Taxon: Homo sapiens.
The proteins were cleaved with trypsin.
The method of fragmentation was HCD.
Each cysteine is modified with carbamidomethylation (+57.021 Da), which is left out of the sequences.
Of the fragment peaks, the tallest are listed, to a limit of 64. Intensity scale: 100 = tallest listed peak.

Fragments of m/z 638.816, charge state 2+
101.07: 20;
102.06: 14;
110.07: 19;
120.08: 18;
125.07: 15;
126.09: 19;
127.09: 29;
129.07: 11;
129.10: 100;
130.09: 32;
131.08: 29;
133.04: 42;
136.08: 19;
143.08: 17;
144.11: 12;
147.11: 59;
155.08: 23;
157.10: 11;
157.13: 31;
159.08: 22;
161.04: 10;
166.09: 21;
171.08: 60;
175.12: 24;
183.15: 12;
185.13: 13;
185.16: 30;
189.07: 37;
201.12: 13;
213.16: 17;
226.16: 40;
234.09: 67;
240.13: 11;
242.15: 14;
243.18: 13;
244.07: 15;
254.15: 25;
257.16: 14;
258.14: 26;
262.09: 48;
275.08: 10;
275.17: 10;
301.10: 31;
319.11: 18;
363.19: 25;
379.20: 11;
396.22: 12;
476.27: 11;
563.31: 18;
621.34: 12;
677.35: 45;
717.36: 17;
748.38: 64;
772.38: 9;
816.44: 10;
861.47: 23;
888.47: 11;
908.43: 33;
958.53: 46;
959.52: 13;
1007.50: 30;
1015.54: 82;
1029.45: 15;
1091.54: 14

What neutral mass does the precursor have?
Mass (neutral) 1275.617 Da, computed as (m/z − 1.00728) × 2.

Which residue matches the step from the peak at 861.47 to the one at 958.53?
It works out to 97.06, which fits proline (P) (residue mass 97.05).

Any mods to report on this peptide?
No, none to report.

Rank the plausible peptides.
CTGPLANSLSEK
Confidence: 99%

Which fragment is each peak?
129.10 y_1-H2O | 1015.54 y_10 | 234.09 a_2 | 748.38 y_7 | 147.11 y_1 | 262.09 b_2 | 958.53 y_9 | 677.35 y_6 | 133.04 a_1 | 130.09 y_1-NH3 | 301.10 b_3-H2O | 157.13 LA-CO internal | 131.08 TG-CO internal | 127.09 GP-CO internal | 258.14 y_2-H2O | 363.19 y_3 | 155.08 GP internal | 861.47 y_8 | 159.08 TG internal | 319.11 b_3 | 563.31 y_5 | 244.07 b_2-H2O | 102.06 E immonium | 185.13 LA internal | 201.12 SL internal | 396.22 PLAN internal | 476.27 y_4

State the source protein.
E3 ubiquitin-protein ligase CBL-B (CBLB, Q13191), residues 686 to 697.

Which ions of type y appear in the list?
y1, y3, y4, y5, y6, y7, y8, y9 and y10.